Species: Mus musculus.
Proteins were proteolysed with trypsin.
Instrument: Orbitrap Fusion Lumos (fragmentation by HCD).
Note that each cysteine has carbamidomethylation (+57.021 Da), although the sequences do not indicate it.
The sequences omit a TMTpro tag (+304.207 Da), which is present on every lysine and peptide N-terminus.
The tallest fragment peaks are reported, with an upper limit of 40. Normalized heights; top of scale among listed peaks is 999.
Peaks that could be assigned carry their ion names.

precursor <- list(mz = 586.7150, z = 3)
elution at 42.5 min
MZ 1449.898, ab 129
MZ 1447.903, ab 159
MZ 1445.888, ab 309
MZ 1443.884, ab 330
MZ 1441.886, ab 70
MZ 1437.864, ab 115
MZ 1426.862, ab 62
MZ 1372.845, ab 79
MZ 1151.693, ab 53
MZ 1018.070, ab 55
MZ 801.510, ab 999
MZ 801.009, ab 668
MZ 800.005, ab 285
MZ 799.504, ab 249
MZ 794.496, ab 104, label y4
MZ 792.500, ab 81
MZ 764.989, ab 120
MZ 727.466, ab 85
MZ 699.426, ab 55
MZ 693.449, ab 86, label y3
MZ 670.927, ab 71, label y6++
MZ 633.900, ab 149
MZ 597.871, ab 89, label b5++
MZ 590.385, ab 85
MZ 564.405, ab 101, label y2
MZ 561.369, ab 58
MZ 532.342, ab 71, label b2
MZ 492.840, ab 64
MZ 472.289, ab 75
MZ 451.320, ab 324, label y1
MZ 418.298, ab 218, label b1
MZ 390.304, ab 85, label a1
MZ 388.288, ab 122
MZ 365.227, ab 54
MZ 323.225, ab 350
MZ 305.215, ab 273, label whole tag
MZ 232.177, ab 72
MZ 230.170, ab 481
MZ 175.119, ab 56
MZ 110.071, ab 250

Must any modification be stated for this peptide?
No modification to report.

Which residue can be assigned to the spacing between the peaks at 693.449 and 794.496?
The distance between the peaks is 101.047, which fits the residue mass of threonine (T), 101.048.

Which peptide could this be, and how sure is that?
LNKTELK
Estimated confidence: 99%

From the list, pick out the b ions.
b1, b2 and b5.

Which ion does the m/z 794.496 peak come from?
m/z 794.496: y4, the last 4 residues (TELK), charge 1+.

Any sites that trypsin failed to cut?
1 skipped, after K3.

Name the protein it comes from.
Protein S100-A4 (S100a4, P07091), residues 29 to 35.